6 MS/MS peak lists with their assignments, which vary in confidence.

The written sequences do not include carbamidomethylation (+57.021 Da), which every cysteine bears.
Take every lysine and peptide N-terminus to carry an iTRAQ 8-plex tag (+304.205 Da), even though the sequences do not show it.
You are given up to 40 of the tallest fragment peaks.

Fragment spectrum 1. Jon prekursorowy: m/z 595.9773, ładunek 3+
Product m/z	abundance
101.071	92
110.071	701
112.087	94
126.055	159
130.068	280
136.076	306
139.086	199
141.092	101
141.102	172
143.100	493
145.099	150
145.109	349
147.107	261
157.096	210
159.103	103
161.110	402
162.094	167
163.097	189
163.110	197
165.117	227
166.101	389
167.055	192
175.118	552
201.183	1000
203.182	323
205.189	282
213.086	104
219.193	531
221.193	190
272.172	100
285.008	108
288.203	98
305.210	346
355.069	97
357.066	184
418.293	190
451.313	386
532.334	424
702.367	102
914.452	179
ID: LNPENPDVYHQR - tentative, 60%; alternatively other - tentative, 40%
Matched peaks: 110.071 (H immonium); 175.118 (y1+); 532.334 (b2+); 305.210 (intact tag); 136.076 (Y immonium); 418.293 (b1+); 914.452 (y7+); 702.367 (y5+); 112.087 (R-NH3 immonium); 101.071 (Q immonium)

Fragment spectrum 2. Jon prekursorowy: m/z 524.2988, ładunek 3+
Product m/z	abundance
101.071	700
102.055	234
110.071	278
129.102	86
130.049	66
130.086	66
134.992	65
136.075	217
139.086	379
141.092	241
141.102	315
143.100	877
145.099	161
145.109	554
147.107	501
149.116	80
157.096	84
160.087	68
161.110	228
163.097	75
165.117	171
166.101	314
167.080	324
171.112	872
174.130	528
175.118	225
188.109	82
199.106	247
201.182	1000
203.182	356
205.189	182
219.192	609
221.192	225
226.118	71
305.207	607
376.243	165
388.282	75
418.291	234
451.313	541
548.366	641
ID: no reliable match

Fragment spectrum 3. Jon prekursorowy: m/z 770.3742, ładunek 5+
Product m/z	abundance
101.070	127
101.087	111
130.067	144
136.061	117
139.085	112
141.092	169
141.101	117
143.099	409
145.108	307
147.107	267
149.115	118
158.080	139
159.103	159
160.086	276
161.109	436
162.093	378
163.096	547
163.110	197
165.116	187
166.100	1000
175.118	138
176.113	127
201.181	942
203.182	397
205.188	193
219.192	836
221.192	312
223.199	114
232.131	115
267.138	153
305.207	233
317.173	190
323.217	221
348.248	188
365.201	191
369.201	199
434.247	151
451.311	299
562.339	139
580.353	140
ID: none found

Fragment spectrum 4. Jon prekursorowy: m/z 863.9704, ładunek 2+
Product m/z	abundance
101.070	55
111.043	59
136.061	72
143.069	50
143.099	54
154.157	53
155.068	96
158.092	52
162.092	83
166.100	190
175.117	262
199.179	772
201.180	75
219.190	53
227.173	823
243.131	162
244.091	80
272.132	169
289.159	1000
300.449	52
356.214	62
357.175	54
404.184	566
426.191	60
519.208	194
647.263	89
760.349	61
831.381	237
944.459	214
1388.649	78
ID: no peptide assigned

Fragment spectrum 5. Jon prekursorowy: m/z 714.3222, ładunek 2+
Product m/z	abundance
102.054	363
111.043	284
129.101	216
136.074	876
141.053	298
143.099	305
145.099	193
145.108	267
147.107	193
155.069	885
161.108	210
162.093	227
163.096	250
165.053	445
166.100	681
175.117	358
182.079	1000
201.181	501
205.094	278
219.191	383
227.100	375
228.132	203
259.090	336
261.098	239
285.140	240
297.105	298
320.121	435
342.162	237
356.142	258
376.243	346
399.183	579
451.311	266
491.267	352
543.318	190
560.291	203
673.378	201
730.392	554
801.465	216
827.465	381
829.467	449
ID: ADS(+79.97)LGVFGDY - fairly confident, 95%
Order not shown by the fragments: S3-G8
Matched peaks: 182.079 (y1+); 136.074 (Y immonium); 730.392 (b5-H3PO4+); 829.467 (b6-H3PO4+); 491.267 (b2+); 376.243 (b1+); 297.105 (y2+); 560.291 (b3-H3PO4+); 673.378 (b4-H3PO4+)

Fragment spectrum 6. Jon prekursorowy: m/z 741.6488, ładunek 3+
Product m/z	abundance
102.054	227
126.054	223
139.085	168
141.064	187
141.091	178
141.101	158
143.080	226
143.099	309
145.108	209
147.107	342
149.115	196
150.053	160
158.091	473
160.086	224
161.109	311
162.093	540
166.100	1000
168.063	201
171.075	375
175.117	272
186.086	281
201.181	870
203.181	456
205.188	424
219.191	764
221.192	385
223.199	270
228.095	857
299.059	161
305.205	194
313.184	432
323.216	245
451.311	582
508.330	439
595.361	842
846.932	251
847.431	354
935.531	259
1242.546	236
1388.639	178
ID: no reliable match

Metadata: This one is from Drosophila melanogaster. Sample conditions: material: male reproductive system (testis, accessory gland, ejaculatory duct, ejaculatory bulb); extract: TiO2 phosphopeptide enrichment; mixed conditions: Wolbachia wMel-infected and uninfected males, 3 replicates each. The peptides come from proteins digested with trypsin. Fragmentation: HCD; instrument: Q Exactive HF.